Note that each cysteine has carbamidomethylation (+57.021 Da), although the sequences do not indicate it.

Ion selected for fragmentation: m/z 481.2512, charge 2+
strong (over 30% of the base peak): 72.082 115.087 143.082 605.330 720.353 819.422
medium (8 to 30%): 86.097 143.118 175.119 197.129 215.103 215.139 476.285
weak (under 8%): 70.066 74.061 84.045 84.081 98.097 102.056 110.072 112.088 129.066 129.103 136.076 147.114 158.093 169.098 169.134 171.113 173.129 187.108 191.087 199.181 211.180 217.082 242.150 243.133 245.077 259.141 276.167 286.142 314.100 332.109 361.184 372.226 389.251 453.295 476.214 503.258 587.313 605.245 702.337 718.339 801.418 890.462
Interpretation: AAVDESLTR
Certainty: firm, 99%
Molecular formula: C39H68N12O16; Monoisotopic mass: 960.4876 Da; Precursor mass error: +0.2 ppm; From protein: General stress protein 69 (yhdN7, A0ABY3Z3K4); Residues the ladder does not order: none
Fragment matches:
175.12  y1
276.17  y2
389.25  y3
476.29  y4
605.33  y5
720.35  y6
819.42  y7
890.46  y8
143.08  b2
242.15  b3
158.09  y1-NH3
259.14  y2-NH3
372.23  y3-NH3
587.31  y5-H2O
702.34  y6-H2O
801.42  y7-H2O
115.09  a2
143.12  int. AV-CO
171.11  int. AV
187.11  int. VD-CO
197.13  int. LT-H2O
215.10  int. VD
215.14  int. LT
217.08  int. ES
245.08  int. DE
286.14  int. AVD
314.10  int. DES-H2O
332.11  int. DES
72.08  imm(V)
74.06  imm(T)
84.05  imm(E-H2O)
86.10  imm(L/I)
102.06  imm(E)
112.09  imm(R-NH3)

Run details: Species of origin: Streptomyces rimosus subsp. rimosus. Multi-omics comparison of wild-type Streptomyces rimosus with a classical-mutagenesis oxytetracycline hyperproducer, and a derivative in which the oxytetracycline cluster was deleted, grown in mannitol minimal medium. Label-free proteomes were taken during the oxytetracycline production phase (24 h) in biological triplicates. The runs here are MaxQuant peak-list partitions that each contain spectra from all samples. Sample conditions: material: cells. Digest: trypsin. Analysis was carried out on Q Exactive HF. Where isotope peaks gave a fragment's charge, it was converted to its singly charged m/z.